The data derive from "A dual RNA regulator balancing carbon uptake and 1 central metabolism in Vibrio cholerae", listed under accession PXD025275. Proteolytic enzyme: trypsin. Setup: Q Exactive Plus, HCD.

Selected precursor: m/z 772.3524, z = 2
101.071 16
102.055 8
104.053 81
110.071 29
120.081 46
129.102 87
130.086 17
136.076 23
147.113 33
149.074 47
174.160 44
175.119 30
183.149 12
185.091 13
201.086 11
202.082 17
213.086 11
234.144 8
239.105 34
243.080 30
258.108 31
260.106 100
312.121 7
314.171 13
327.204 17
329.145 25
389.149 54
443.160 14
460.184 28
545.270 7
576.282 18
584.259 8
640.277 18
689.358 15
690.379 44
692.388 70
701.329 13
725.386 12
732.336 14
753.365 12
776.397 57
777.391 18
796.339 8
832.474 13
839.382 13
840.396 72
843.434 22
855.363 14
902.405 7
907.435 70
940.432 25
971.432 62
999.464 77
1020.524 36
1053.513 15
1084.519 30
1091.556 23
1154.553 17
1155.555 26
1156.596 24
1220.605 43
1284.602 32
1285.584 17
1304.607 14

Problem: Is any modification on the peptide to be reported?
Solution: Yes, modified as follows: oxidation on M9 and oxidation on M11.

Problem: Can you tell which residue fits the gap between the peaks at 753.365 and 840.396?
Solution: Gap: 87.031 | Match: serine (S) | Residue mass: 87.032

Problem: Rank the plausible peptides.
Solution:
#1 MQEALMSLM[+15.9949]QM[+15.9949]AK | 99%

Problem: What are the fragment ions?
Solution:
immonium Q 101.07
immonium E 102.06
immonium M 104.05
y1-H2O 129.10
y1-NH3 130.09
y1 147.11
b2-NH3 243.08
b2 260.11
EAL internal 314.17
QEA internal 329.15
b3 389.15
b4-NH3 443.16
b4 460.18
y5-CH4SO 576.28
y5 640.28
y6 753.37
y7-CH4SO 776.40
y7 840.40
y8-CH4SO 907.44
y8 971.43
y9-CH4SO 1020.52
y9 1084.52
y10-CH4SO 1091.56
y10 1155.56
y11-CH4SO 1220.61
y11 1284.60

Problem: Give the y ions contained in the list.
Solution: y1, y5, y6, y7, y8, y9, y10 and y11.